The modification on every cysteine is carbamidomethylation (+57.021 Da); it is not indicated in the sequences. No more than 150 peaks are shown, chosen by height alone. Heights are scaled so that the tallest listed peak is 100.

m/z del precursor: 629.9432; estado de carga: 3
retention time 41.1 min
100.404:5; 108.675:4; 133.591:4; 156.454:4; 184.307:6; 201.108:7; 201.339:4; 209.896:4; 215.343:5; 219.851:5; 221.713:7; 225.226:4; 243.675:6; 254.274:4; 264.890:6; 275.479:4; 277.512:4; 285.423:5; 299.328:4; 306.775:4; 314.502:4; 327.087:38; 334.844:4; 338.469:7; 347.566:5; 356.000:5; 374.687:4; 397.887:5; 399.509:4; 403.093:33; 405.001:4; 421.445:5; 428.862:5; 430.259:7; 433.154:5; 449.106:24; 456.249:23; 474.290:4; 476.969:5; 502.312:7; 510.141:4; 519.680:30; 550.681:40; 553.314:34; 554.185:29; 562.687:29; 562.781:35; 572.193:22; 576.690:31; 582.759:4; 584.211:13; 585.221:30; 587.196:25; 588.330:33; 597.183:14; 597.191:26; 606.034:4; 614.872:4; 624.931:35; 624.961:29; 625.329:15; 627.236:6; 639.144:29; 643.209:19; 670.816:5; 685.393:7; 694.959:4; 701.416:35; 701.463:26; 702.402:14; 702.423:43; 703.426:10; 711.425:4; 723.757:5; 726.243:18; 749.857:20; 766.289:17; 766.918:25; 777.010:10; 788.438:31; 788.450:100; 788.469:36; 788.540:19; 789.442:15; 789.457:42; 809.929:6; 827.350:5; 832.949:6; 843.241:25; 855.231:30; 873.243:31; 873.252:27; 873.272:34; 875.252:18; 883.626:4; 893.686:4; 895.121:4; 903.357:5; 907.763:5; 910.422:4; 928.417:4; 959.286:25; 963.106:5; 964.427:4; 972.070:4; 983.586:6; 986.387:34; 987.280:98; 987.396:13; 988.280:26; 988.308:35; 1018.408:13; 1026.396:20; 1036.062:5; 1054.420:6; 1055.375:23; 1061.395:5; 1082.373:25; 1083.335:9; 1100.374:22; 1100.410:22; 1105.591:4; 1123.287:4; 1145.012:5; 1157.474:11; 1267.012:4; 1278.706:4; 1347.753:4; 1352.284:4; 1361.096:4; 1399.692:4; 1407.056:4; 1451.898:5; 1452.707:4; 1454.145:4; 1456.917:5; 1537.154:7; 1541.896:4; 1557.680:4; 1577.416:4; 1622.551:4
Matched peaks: 474.290 y4 | 588.330 y5 | 701.416 y6 | 788.450 y7 | 873.243 b6 | 987.280 b7 | 1100.374 b8 | 550.681 b8(2+) | 855.231 b6-H2O | 1082.373 b8-H2O | 1083.335 b8-NH3 | 959.286 a7 | 988.280 b7 13C
ID: Y[Phospho]FHDDDNLSLNDLVK
Confidence: strong
PTMs: phosphorylation on Y1
Theoretical neutral mass: 1886.8088 Da
Explained intensity: 24%
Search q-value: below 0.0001
From protein: CWF19-like protein 2 (CWF19L2, Q2TBE0)
Residues: 590-604
Residues the ladder does not order: Y1-D6, D12-K15

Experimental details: Sample: Homo sapiens. Cleaved with trypsin.